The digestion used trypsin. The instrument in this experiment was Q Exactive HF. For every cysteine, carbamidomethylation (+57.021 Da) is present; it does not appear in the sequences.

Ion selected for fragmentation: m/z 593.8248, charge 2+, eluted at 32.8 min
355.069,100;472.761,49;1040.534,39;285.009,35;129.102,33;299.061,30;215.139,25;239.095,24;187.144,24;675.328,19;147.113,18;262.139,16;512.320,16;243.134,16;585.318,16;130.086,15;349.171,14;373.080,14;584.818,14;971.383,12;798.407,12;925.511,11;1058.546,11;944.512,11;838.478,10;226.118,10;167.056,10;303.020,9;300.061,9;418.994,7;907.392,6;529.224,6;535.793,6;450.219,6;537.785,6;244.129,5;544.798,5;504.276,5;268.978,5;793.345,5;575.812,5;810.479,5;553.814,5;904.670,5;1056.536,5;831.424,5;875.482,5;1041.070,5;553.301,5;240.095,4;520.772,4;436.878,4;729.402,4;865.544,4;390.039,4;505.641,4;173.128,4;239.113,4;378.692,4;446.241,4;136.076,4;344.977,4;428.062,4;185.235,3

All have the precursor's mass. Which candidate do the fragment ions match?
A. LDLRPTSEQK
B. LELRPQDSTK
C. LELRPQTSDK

Candidate C: LELRPQTSDK. Compare the matched b and y ions: 3 for A, 10 for B and 14 for C.

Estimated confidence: very strong
Marked peaks: 129.102 y1-H2O, 130.086 y1-NH3, 147.113 y1, 215.139 a2, 243.134 b2, 244.129 y2-H2O, 262.139 y2, 349.171 y3, 450.219 y4, 472.761 y8^2+, 512.320 b4, 520.772 b9^2+, 529.224 internal PQTSD, 584.818 p-H2O^2+, 585.318 p-H2O^2+ iso1, 675.328 y6, 810.479 a7, 831.424 y7, 838.478 b7, 925.511 b8, 944.512 y8, 1040.534 b9, 1056.536 y9-NH3